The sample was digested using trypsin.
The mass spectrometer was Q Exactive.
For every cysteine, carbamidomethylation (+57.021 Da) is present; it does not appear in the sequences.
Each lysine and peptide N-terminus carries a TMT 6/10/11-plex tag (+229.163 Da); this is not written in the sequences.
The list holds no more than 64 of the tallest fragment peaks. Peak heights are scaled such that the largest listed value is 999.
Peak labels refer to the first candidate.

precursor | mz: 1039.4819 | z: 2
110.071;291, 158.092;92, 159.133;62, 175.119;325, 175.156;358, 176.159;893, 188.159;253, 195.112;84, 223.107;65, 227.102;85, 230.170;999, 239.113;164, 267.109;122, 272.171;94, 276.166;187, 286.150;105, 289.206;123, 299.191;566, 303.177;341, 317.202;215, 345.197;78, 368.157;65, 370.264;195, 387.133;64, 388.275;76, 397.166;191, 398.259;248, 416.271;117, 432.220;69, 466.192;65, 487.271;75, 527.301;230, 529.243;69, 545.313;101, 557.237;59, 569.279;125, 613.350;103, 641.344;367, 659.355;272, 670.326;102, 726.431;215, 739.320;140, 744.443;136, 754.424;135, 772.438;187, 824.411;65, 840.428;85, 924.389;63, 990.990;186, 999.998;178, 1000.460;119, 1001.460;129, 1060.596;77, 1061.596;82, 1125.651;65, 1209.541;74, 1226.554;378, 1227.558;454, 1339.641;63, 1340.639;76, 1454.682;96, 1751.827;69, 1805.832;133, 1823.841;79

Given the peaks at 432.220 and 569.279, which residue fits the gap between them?
A gap of 137.059 fits histidine (H), residue mass 137.059.

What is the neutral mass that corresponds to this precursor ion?
First m/z − 1.00728, then × 2: 2076.949 Da.

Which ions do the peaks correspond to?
[(110.071, "imm H"), (158.092, "y1-NH3"), (175.119, "y1"), (230.170, "intact tag"), (286.150, "y2-NH3"), (303.177, "y2"), (368.157, "int THE"), (387.133, "int PEC"), (397.166, "b1"), (398.259, "b2-H3PO4"), (432.220, "y3"), (527.301, "b3-H3PO4"), (557.237, "int PECGI"), (569.279, "y4"), (641.344, "b4-H3PO4"), (670.326, "y5"), (739.320, "b4"), (754.424, "b5-H3PO4"), (840.428, "y7"), (1000.460, "y8"), (1001.460, "y8 isotope"), (1226.554, "y10"), (1227.558, "y10 isotope"), (1339.641, "y11"), (1340.639, "y11 isotope")]

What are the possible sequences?
* S[Phospho]VENLPECGITHEQR, probability 0.99